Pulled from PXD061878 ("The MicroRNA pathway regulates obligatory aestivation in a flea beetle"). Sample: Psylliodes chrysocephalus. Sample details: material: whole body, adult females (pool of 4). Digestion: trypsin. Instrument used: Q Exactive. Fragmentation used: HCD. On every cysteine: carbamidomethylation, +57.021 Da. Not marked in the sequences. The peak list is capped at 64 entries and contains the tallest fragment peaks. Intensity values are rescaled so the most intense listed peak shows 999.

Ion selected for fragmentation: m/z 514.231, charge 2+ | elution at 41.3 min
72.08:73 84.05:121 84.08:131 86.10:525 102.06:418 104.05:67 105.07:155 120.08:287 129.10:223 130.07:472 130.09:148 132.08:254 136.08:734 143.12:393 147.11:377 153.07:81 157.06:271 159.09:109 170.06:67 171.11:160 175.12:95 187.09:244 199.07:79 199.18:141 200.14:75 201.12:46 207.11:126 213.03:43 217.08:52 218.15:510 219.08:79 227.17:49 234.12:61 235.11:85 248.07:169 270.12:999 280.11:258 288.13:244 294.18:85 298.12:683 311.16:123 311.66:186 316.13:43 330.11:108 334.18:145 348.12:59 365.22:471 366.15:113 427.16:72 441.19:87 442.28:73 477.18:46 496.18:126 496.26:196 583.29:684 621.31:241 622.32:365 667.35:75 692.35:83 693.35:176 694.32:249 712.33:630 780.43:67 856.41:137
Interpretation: EWESMFAK, almost certain
PTMs: none
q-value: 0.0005
Species: Psylliodes chrysocephalus
Neutral mass: 1026.447 Da
Order taken from the database: E1-W2
Peak annotations:
72.08 73 ?
84.05 121 imm E-18
84.08 131 imm K-17
86.10 525 ?
102.06 418 a1
104.05 67 imm M
105.07 155 ?
120.08 287 imm F
129.10 223 y1-18
130.07 472 ?
130.09 148 y1-17
132.08 254 ?
136.08 734 ?
143.12 393 ?
147.11 377 y1
153.07 81 ?
157.06 271 ?
159.09 109 imm W
170.06 67 ?
171.11 160 ?
175.12 95 ?
187.09 244 ?
199.07 79 ?
199.18 141 ?
200.14 75 y2-18
201.12 46 y2-17
207.11 126 ?
213.03 43 ?
217.08 52 ?
218.15 510 y2
219.08 79 ?
227.17 49 ?
234.12 61 ?
235.11 85 ?
248.07 169 ?
270.12 999 ?
280.11 258 ?
288.13 244 a2
294.18 85 ?
298.12 683 b2-18
311.16 123 ?
311.66 186 ?
316.13 43 b2
330.11 108 internal ESM-18
334.18 145 ?
348.12 59 internal ESM
365.22 471 y3
366.15 113 internal SMF
427.16 72 b3-18
441.19 87 y7-17^2
442.28 73 ?
477.18 46 ?
496.18 126 ?
496.26 196 y4
583.29 684 y5
621.31 241 ?
622.32 365 ?
667.35 75 ?
692.35 83 ?
693.35 176 ?
694.32 249 y6-18
712.33 630 y6
780.43 67 ?
856.41 137 ?